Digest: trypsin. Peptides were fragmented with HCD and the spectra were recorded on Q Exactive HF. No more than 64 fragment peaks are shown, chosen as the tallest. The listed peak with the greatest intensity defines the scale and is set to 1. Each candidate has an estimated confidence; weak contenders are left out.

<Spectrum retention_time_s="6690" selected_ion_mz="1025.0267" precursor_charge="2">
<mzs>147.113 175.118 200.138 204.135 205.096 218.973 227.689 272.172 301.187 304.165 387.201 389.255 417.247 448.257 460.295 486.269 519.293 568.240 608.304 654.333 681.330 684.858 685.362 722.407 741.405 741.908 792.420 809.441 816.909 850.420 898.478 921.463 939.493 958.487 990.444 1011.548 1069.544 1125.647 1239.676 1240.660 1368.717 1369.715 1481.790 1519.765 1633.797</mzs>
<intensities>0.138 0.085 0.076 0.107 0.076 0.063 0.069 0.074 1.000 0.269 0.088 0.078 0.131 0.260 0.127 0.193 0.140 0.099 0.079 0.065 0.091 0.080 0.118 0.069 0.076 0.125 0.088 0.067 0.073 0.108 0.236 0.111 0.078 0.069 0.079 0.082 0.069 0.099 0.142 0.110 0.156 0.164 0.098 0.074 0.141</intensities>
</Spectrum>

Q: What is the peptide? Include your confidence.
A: FGVIC[+47.9847]LEDLIHEIAFPGK
Assignment confidence: highly likely
Other contenders: none found

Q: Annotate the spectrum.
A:
147.113 → y1
204.135 → y2
301.187 → y3
448.257 → y4
519.293 → y5
898.478 → y8
1011.548 → y9
1239.676 → y11
1368.717 → y12
684.858 → y12 2+
1481.790 → y13
741.405 → y13 2+
816.909 → y14 2+
205.096 → b2
304.165 → b3
417.247 → b4
568.240 → b5
681.330 → b6
389.255 → a4
685.362 → y12 2+ M+1
741.908 → y13 2+ M+1
1369.715 → y12 M+1

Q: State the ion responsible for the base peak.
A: That peak, m/z 301.187, is y3: the last 3 residues (PGK), charge 1+.